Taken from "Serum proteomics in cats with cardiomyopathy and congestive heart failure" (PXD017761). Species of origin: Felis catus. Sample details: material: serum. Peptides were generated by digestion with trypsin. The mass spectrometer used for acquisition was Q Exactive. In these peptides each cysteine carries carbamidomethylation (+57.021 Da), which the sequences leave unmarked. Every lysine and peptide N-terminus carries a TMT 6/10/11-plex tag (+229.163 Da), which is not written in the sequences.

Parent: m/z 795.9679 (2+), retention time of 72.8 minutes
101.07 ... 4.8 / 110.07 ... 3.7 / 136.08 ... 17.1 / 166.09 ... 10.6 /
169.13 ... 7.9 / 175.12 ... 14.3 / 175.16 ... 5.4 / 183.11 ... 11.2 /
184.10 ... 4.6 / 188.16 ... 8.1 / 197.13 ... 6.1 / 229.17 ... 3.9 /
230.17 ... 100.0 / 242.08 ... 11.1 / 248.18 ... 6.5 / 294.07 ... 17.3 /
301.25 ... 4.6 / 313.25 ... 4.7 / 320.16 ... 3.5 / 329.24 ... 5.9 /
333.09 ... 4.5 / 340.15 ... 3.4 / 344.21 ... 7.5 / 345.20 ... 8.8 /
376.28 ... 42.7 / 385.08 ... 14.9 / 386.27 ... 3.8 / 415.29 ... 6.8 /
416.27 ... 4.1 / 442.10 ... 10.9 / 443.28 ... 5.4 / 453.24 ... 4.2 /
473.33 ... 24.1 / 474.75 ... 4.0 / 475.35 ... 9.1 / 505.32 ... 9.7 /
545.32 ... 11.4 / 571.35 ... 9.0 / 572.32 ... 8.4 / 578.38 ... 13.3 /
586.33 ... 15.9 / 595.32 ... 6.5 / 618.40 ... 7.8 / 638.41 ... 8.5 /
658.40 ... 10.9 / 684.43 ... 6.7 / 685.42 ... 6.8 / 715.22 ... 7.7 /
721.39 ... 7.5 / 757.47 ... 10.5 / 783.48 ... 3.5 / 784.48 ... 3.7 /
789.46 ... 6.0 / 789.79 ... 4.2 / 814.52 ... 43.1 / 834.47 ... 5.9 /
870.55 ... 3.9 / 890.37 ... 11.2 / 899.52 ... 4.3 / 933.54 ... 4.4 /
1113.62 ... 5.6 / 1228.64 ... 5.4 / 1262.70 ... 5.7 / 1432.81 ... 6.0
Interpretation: VSEIVIGQCK
Chance of being right: 99%
Other contenders: none
Elemental formula: C64[13C]8H125N15[15N]2O20S | Matched intensity: 34% | Bonds covered: 7 of 9 | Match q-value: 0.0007 | Taxon: Felis catus
Fragment ions:
101.07 ... 4.8 (Imm-Q) / 110.07 ... 3.7 (n/a) / 136.08 ... 17.1 (n/a) / 166.09 ... 10.6 (n/a) /
169.13 ... 7.9 (n/a) / 175.12 ... 14.3 (n/a) / 175.16 ... 5.4 (n/a) / 183.11 ... 11.2 (n/a) /
184.10 ... 4.6 (n/a) / 188.16 ... 8.1 (n/a) / 197.13 ... 6.1 (n/a) / 229.17 ... 3.9 (n/a) /
230.17 ... 100.0 (tag ion) / 242.08 ... 11.1 (n/a) / 248.18 ... 6.5 (n/a) / 294.07 ... 17.3 (n/a) /
301.25 ... 4.6 (a1) / 313.25 ... 4.7 (n/a) / 320.16 ... 3.5 (n/a) / 329.24 ... 5.9 (b1) /
333.09 ... 4.5 (n/a) / 340.15 ... 3.4 (n/a) / 344.21 ... 7.5 (n/a) / 345.20 ... 8.8 (n/a) /
376.28 ... 42.7 (y1) / 385.08 ... 14.9 (n/a) / 386.27 ... 3.8 (n/a) / 415.29 ... 6.8 (n/a) /
416.27 ... 4.1 (b2) / 442.10 ... 10.9 (n/a) / 443.28 ... 5.4 (n/a) / 453.24 ... 4.2 (n/a) /
473.33 ... 24.1 (n/a) / 474.75 ... 4.0 (n/a) / 475.35 ... 9.1 (n/a) / 505.32 ... 9.7 (n/a) /
545.32 ... 11.4 (b3) / 571.35 ... 9.0 (n/a) / 572.32 ... 8.4 (n/a) / 578.38 ... 13.3 (n/a) /
586.33 ... 15.9 (n/a) / 595.32 ... 6.5 (n/a) / 618.40 ... 7.8 (n/a) / 638.41 ... 8.5 (n/a) /
658.40 ... 10.9 (b4) / 684.43 ... 6.7 (n/a) / 685.42 ... 6.8 (n/a) / 715.22 ... 7.7 (n/a) /
721.39 ... 7.5 (y4) / 757.47 ... 10.5 (b5) / 783.48 ... 3.5 (n/a) / 784.48 ... 3.7 (n/a) /
789.46 ... 6.0 (n/a) / 789.79 ... 4.2 (n/a) / 814.52 ... 43.1 (n/a) / 834.47 ... 5.9 (y5) /
870.55 ... 3.9 (b6) / 890.37 ... 11.2 (n/a) / 899.52 ... 4.3 (n/a) / 933.54 ... 4.4 (y6) /
1113.62 ... 5.6 (n/a) / 1228.64 ... 5.4 (n/a) / 1262.70 ... 5.7 (y9) / 1432.81 ... 6.0 (n/a)